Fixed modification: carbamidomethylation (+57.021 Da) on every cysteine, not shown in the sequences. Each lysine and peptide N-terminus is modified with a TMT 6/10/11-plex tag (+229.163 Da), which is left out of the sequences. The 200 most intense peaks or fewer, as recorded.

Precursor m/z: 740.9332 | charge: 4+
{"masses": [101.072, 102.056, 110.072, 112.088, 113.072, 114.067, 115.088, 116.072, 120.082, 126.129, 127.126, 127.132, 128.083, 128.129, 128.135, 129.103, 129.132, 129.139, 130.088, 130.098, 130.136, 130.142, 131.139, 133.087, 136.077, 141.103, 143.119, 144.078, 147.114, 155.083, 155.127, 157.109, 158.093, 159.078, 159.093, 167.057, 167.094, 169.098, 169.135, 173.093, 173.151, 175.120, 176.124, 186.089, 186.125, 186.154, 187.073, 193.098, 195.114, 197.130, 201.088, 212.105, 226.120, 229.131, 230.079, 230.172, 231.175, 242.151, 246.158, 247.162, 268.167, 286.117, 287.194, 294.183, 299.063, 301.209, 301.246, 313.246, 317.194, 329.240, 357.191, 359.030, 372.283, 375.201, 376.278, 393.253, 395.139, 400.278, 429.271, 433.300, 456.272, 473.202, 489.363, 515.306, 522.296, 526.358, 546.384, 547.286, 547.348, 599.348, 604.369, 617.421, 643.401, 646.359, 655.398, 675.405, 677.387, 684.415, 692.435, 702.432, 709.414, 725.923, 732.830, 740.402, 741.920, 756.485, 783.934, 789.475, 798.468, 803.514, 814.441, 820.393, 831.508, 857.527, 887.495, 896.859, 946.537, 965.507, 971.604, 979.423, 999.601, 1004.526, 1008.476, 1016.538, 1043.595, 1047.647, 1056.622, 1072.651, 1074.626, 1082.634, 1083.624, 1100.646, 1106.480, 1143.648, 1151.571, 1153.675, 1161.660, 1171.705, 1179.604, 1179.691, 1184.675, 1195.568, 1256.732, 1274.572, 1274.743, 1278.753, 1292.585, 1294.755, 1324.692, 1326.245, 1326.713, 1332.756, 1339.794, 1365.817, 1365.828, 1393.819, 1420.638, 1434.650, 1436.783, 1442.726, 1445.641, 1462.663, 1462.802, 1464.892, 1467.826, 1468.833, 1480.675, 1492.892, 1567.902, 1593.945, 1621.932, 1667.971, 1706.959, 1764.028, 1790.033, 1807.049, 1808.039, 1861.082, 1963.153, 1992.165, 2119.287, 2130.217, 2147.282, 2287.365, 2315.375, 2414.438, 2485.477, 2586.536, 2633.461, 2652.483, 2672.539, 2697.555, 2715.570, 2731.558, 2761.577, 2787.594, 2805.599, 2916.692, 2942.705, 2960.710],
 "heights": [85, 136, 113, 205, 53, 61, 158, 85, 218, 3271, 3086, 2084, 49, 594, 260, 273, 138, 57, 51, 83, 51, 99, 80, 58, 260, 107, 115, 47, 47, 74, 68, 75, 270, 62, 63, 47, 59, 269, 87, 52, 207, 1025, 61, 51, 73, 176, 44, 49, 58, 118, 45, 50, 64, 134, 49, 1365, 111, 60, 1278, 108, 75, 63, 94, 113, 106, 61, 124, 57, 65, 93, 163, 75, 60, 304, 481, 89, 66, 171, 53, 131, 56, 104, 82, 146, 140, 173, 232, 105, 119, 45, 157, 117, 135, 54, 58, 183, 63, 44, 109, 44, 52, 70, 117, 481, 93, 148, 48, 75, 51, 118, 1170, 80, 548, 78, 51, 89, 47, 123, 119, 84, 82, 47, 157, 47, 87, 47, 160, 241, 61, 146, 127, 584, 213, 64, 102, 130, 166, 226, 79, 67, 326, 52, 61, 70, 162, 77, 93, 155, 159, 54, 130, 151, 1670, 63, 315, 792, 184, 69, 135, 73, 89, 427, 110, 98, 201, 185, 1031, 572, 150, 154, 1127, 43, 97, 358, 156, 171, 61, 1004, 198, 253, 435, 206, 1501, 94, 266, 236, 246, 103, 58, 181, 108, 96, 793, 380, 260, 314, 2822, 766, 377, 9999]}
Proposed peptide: GLFGARPATPPVVEPAKPAVATEAR (firm, 99%)
Formula: C129[13C]8H224N34[15N]2O36
Theoretical neutral mass: 2959.7013 Da
Bonds covered: 21 of 24
Species: Cupriavidus necator
Fragment ions:
imm E	102.06
imm R-NH3	112.09
imm F	120.08
reporter	126.13
reporter	127.13
reporter	127.13
reporter	128.13
reporter	128.14
reporter	129.13
reporter	129.14
reporter	130.14
reporter	130.14
reporter	131.14
y1-H2O	157.11
y1-NH3	158.09
y1	175.12
y1+i	176.12
y2-NH3	229.13
whole tag	230.17
whole tag+i	231.18
int AVA	242.15
y2	246.16
y2+i	247.16
int PAV	268.17
b1	287.19
int PPV	294.18
y3-H2O	357.19
a2	372.28
y3	375.20
int PPVV	393.25
b2	400.28
b7-NH3^2	456.27
int PPVVE	522.30
int PAK	526.36
y5	547.29
b3	547.35
b10^2	599.35
b4	604.37
y6	646.36
int EPAK	655.40
b5	675.41
y12-H2O^2	725.92
a6	803.51
y8	814.44
b6	831.51
a8	971.60
b8	999.60
a9	1072.65
b9-H2O	1082.63
b9-NH3	1083.62
b9	1100.65
y9	1171.71
b10-H2O	1179.69
b11	1294.76
y11	1339.79
a12	1365.83
b12	1393.82
a13	1464.89
b13	1492.89
y13	1567.90
a14	1593.95
b14	1621.93
y15	1764.03
b16	1790.03
y16	1861.08
a17	2119.29
y19	2130.22
b17	2147.28
a19	2287.37
b19	2315.38
b20	2414.44
b21	2485.48
b22	2586.54
b23-H2O	2697.56
b23	2715.57
precursor	2960.71

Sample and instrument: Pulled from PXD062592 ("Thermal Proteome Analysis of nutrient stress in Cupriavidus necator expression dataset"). The analysed material came from Cupriavidus necator H16. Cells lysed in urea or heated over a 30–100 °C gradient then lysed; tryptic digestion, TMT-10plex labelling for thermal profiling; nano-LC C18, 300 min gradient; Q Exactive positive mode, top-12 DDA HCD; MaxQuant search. The sample: strain: H16; material: cells. The digest was prepared with trypsin. Instrument = Q Exactive. These are deconvoluted peaks, so an ion of higher charge, the precursor included, can appear at its 1+ m/z.